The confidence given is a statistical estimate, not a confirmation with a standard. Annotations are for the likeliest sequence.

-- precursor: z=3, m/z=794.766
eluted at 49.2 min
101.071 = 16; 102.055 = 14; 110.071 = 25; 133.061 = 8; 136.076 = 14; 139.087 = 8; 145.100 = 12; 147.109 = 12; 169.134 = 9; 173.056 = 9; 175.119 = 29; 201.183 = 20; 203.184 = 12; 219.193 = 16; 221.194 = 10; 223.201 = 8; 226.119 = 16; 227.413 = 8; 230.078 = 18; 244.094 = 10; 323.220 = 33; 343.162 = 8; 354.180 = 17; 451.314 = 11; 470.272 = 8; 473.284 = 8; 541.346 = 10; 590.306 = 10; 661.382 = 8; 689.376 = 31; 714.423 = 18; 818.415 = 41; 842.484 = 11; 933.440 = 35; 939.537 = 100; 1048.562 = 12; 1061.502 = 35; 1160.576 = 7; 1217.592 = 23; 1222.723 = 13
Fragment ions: 175.119 is y1 +R, 473.284 is y4 +QAV, 714.423 is y6 +QL, 842.484 is y7 +Q, 939.537 is y8 +P, 470.272 is y8++, 1222.723 is y11 +GLL, 590.306 is b3 +(itraq8)-Q(-nh3)SS, 689.376 is b4 +V, 818.415 is b5 +E, 933.440 is b6 +D, 1061.502 is b7 +Q, 1160.576 is b8 +V, 1217.592 is b9 +G, 661.382 is a4, 226.119 is internal-PQ, 244.094 is internal-DQ, 343.162 is internal-DQV, 101.071 is imm Q, 102.055 is imm E
Putative peptide: (itraq8)-Q(-nh3)SSVEDQVGLLPQQLQAVR (70%); or another sequence or form (30%)

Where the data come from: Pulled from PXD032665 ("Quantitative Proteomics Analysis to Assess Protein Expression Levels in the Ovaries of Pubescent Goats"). The biological source of the sample is Capra hircus. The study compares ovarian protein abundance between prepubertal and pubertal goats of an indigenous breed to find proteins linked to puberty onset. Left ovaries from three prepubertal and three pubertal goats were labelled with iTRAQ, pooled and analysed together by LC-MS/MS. The sample was digested using trypsin. Instrument: Q Exactive HF.